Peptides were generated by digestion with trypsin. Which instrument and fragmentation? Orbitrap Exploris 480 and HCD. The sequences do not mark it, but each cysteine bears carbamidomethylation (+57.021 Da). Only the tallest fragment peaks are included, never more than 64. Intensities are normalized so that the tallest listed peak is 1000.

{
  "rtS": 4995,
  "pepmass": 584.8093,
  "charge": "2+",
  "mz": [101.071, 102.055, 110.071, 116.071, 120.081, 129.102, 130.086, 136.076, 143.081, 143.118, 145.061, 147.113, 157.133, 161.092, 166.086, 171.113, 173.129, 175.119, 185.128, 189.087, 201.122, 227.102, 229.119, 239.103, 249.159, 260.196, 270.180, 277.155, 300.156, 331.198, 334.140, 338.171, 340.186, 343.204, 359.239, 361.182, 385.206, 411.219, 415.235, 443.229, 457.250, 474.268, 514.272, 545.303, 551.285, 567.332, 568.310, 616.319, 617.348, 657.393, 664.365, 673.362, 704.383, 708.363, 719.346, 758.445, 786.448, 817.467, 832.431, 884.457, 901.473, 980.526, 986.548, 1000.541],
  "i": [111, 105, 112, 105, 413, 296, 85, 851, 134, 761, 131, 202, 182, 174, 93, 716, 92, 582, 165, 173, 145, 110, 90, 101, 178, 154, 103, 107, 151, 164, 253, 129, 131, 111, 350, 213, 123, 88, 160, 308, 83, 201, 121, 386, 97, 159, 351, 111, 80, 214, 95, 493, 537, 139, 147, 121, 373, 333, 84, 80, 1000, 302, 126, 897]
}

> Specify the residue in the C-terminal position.
That is lysine (K).

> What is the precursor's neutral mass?
Using (m/z − 1.00728) × 2, the mass is 1167.604 Da.

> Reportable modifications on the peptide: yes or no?
No, there is none to report.

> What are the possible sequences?
STYLSIEDIK
How sure: 99%

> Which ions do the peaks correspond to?
147.113: y1+; 260.196: y2+; 617.348: y5+; 704.383: y6+; 817.467: y7+; 980.526: y8+; 189.087: b2+; 129.102: y1-H2O+; 130.086: y1-NH3+; 334.140: b3-H2O+; 161.092: a2+; 102.055: imm. E; 136.076: imm. Y

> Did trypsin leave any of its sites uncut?
Missed sites: 0.

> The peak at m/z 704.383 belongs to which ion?
Identity of m/z 704.383: y6+ - the last 6 residues (SIEDIK), charge 1+.

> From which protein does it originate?
Transmembrane beta (1-->2) glucan biosynthesis protein (ndvB, Q1MAB2, Rhizobium johnstonii), residues 27 to 36 (not unique: other genes encoding it, 11).